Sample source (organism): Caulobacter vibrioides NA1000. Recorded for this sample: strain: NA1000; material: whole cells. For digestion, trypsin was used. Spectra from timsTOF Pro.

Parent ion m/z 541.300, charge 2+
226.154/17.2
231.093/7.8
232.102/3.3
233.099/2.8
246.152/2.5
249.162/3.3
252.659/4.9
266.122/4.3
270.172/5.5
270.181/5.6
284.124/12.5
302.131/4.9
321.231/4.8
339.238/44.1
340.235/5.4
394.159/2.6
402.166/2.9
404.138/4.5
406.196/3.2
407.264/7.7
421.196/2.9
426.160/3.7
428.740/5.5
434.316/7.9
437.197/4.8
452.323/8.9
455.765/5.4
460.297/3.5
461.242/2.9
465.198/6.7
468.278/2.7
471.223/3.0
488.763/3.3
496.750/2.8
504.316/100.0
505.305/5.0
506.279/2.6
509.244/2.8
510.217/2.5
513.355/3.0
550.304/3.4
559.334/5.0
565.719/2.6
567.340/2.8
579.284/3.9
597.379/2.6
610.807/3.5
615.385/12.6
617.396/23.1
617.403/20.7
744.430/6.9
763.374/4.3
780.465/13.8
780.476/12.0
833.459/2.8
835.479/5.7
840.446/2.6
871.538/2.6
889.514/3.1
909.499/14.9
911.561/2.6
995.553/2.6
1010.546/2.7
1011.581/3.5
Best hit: ATEYIPKLF
Estimated probability: 99%
Share of listed intensity explained: 51% | From protein: Immunity protein CdzI (cdzI, A0A0H3IZB7) | Residues: 89-97 | Protein's organism: Caulobacter vibrioides
What each peak is:
407.264	y3
504.316	y4
252.659	y4++
617.403	y5
780.465	y6
909.499	y7
1010.546	y8
302.131	b3
465.198	b4
284.124	b3-H2O
339.238	internal IPK
394.159	internal TEY
406.196	internal EYI
452.323	internal IPKL